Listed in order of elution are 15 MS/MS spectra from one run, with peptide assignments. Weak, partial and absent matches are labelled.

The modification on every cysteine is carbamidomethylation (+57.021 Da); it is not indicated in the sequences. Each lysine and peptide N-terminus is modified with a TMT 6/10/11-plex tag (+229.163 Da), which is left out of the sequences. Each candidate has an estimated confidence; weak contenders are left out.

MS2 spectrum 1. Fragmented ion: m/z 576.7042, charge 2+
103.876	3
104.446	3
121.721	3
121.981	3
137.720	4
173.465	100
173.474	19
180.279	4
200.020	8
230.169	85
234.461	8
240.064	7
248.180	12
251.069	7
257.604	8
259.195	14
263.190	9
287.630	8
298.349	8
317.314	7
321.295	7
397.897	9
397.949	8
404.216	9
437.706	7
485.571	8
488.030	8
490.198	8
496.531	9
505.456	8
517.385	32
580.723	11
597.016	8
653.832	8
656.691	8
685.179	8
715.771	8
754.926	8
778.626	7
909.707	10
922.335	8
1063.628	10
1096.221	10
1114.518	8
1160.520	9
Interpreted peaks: none made
Leading candidate: not identified
Observed mass: 1151.394 Da

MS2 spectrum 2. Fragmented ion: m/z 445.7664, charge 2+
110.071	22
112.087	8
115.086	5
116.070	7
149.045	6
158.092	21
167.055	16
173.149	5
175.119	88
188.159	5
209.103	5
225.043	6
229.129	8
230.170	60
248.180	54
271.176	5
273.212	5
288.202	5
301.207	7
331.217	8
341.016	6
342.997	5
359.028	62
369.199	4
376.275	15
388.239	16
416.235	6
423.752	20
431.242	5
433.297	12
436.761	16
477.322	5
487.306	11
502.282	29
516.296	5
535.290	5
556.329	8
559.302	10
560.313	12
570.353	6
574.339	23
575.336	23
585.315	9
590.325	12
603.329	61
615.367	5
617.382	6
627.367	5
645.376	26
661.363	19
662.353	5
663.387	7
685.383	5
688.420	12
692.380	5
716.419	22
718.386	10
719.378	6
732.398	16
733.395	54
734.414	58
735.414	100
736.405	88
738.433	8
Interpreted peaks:
175.119,y1
590.325,y6
301.207,b1
388.239,b2
487.306,b3
574.339,b4
645.376,b5
716.419,b6
158.092,y1-NH3
229.129,y2-NH3
556.329,b4-H2O
627.367,b5-H2O
273.212,a1
617.382,a5
688.420,a6
436.761,precursor-H2O^2
112.087,imm R-NH3
230.170,intact tag
Leading candidate: ASVSAAR
Confidence in the match: 80%
Observed mass: 889.518 Da

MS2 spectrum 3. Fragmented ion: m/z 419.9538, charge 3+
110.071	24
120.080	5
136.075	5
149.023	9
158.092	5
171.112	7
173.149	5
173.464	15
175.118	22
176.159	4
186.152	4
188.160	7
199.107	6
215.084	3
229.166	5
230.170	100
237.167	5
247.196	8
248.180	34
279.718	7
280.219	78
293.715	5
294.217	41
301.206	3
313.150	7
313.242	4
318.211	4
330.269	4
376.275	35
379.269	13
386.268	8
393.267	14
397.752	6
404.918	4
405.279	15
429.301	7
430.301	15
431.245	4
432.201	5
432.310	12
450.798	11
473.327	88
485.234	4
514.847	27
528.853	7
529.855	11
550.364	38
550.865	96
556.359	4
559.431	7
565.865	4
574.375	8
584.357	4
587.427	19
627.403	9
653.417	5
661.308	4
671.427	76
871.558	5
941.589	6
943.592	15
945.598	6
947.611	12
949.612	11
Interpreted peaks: none made
Leading candidate: unknown
Observed mass: 1256.840 Da

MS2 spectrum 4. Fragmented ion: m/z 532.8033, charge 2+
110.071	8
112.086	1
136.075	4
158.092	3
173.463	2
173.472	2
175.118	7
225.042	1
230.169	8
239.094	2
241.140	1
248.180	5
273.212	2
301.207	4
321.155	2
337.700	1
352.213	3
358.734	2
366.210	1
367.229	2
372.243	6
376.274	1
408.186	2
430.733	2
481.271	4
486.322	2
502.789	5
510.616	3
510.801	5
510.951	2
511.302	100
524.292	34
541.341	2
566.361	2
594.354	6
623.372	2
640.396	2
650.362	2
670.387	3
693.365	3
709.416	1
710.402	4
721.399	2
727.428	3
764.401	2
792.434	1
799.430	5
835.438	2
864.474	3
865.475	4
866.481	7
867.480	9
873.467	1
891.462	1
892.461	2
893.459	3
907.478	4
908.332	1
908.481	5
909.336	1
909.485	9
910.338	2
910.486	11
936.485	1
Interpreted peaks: none made
Leading candidate: unidentified
Observed mass: 1063.592 Da

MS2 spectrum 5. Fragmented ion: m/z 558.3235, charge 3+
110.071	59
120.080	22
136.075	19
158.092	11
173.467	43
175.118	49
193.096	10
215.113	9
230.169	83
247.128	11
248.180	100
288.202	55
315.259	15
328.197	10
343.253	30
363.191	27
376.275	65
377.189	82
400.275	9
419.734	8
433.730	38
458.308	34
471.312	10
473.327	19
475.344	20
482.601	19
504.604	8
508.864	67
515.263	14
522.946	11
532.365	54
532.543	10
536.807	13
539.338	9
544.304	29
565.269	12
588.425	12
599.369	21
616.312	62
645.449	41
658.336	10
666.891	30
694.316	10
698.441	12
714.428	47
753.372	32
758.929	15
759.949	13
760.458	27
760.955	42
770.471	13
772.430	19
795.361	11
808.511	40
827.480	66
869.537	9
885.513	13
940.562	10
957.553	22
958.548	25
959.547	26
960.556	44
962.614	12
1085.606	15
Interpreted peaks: none made
Leading candidate: no confident match
Observed mass: 1671.949 Da

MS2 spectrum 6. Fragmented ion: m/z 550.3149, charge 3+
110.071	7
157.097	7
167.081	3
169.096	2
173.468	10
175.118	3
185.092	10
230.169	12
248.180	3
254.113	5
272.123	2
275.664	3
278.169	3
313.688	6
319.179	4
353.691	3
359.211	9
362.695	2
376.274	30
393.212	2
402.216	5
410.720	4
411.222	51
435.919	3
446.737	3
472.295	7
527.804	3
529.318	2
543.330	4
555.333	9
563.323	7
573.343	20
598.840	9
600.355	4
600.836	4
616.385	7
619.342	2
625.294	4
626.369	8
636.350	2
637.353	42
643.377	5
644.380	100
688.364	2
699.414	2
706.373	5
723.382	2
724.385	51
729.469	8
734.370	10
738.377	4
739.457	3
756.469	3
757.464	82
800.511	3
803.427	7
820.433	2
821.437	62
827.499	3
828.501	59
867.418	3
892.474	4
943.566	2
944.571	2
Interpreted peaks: none made
Leading candidate: no peptide assigned
Observed mass: 1647.923 Da

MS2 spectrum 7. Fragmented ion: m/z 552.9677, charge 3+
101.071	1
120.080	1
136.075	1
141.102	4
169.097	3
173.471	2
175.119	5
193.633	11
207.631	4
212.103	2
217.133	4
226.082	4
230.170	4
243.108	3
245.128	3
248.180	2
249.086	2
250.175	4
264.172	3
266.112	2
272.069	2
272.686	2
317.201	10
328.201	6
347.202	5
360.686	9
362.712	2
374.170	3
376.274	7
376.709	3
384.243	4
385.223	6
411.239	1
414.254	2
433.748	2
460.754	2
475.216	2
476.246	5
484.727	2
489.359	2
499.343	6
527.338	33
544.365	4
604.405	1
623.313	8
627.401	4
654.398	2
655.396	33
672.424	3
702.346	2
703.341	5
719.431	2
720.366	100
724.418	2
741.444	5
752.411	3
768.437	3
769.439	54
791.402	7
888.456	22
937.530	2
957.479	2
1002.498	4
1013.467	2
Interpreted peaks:
175.119,y1
888.456,y8
1002.498,y9
317.201,b1
527.338,b3
655.396,b4
769.439,b5
752.411,b5-NH3
499.343,a3
627.401,a4
741.444,a5
101.071,imm Q
230.170,intact tag
Leading candidate: SLPQNNDGTRAVR
Confidence in the match: 35%
Observed mass: 1655.881 Da

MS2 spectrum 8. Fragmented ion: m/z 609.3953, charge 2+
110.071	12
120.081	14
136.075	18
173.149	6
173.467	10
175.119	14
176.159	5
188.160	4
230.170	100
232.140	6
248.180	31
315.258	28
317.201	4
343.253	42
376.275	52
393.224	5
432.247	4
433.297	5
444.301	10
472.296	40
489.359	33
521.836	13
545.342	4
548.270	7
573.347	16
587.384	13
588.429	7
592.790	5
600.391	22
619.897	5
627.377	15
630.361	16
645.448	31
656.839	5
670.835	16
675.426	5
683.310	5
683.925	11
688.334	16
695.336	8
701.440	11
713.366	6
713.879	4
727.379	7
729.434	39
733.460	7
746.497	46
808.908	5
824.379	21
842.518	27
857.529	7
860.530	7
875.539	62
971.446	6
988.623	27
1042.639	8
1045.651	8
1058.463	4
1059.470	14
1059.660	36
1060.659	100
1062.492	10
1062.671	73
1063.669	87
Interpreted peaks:
376.275,y1
489.359,y2
588.429,y3
645.448,y4
746.497,y5
875.539,y6
343.253,b1
472.296,b2
573.347,b3
630.361,b4
729.434,b5
842.518,b6
857.529,y6-H2O
315.258,a1
444.301,a2
701.440,a5
600.391,precursor-H2O^2
230.170,intact tag
Leading candidate: IETGVLK
Confidence in the match: 85%
Modified residues: only the fixed ones
Formula: C50[13C]8H102N10[15N]2O15
Share of listed intensity explained: 46%
Observed mass: 1216.776 Da

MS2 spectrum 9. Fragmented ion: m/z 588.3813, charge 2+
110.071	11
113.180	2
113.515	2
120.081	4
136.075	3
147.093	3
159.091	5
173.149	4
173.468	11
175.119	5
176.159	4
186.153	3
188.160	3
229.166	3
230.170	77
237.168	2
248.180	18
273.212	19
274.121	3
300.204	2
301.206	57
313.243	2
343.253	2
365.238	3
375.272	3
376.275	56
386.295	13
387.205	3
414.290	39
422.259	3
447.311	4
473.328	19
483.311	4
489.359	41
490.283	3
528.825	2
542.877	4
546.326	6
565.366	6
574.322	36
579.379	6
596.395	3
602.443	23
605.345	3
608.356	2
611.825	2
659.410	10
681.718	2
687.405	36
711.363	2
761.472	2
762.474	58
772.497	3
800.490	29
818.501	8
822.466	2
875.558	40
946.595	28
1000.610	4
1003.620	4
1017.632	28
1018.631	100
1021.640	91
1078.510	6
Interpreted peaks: none made
Leading candidate: unidentified
Observed mass: 1174.748 Da

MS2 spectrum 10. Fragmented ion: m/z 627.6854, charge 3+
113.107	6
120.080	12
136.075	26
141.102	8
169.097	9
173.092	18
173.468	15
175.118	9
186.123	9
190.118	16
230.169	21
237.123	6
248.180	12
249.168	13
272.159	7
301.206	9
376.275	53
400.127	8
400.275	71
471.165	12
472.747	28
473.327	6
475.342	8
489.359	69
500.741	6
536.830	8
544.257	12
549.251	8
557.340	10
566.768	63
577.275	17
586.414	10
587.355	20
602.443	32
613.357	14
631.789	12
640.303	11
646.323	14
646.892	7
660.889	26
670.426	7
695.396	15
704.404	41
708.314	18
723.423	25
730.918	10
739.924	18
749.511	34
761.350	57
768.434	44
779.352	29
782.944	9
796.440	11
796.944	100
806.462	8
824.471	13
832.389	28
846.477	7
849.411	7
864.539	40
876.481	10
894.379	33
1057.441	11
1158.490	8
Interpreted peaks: none made
Leading candidate: no confident match
Observed mass: 1880.034 Da
A peptide near this m/z would explain some peaks: AVPPETYDAMCELR (3+, m/z 627.64): y1 175.118, b2 400.275, y4 577.275, y5 708.314, b5 723.423, y6 779.352, b6 824.471, y7 894.379, y8 1057.441, y9 1158.490

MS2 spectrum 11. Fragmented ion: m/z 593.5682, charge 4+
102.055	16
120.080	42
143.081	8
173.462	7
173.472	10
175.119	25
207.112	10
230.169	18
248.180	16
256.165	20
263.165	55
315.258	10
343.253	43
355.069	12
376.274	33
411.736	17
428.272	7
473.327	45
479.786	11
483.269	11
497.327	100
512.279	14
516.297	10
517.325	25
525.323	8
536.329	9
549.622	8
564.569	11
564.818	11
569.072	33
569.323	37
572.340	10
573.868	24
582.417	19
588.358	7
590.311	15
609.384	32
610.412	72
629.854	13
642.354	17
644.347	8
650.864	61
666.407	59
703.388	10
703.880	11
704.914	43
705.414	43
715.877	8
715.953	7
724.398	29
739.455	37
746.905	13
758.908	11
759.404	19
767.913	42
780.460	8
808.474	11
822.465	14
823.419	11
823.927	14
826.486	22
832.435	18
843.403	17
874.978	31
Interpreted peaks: none made
Leading candidate: none found
Observed mass: 2370.244 Da

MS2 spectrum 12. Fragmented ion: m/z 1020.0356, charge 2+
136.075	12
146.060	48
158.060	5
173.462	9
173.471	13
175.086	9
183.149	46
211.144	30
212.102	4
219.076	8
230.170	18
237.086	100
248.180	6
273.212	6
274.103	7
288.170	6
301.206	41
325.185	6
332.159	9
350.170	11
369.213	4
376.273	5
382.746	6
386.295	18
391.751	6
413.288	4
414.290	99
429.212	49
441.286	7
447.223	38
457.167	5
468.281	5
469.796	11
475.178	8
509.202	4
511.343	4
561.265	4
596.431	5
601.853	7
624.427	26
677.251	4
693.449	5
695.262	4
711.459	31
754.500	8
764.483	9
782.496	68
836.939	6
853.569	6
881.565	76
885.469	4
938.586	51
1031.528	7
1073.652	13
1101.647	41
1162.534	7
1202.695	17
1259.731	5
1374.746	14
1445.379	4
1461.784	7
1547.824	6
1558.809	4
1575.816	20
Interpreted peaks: none made
Leading candidate: no reliable match
Observed mass: 2038.057 Da

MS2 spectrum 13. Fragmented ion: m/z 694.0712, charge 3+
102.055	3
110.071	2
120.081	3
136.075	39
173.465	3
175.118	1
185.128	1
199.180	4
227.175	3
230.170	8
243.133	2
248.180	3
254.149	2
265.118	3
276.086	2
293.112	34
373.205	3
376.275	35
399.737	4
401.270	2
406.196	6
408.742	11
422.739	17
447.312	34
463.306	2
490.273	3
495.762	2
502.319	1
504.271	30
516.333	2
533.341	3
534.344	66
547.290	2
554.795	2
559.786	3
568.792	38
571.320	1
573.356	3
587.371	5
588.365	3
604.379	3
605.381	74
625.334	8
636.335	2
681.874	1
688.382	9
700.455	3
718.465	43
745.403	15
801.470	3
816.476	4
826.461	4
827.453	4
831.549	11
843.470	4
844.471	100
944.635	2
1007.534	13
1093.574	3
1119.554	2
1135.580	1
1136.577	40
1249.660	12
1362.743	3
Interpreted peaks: none made
Leading candidate: none found
Observed mass: 2079.192 Da

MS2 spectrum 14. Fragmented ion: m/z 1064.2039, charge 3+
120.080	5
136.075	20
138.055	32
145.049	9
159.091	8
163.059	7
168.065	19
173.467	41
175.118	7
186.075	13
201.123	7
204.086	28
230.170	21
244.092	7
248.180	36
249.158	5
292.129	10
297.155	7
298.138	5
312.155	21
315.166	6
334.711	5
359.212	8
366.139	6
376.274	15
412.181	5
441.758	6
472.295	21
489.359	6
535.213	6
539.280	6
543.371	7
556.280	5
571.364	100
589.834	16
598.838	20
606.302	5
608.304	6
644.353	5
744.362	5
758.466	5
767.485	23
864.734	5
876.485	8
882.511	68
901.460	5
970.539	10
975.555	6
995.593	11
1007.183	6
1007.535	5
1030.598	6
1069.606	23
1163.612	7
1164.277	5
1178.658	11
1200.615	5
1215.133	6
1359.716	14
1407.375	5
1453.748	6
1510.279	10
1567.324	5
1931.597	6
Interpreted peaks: none made
Leading candidate: unknown
Observed mass: 3189.590 Da

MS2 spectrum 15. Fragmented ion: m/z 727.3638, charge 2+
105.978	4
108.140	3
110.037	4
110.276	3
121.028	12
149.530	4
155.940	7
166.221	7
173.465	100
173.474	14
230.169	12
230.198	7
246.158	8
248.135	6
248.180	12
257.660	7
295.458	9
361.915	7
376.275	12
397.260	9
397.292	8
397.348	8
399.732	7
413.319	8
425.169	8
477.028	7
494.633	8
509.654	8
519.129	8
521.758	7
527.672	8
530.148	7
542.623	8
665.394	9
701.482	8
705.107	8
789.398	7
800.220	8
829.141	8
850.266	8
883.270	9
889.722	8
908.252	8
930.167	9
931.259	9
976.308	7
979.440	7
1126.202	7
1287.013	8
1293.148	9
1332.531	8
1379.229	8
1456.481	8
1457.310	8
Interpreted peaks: none made
Leading candidate: unidentified
Observed mass: 1452.713 Da

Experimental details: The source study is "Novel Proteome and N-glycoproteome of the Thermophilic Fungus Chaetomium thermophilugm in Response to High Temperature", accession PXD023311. Material from Thermochaetoides thermophila was analysed. The sample: strain: CGMCC 3.17990; material: mycelium; medium: CCM medium; time: 3 days growth; temperature: 30, 50 and 55 °C mixed in one TMT set; fraction: 9. The digest was prepared with trypsin. The measurements used Q Exactive Plus as the mass spectrometer and HCD for fragmentation.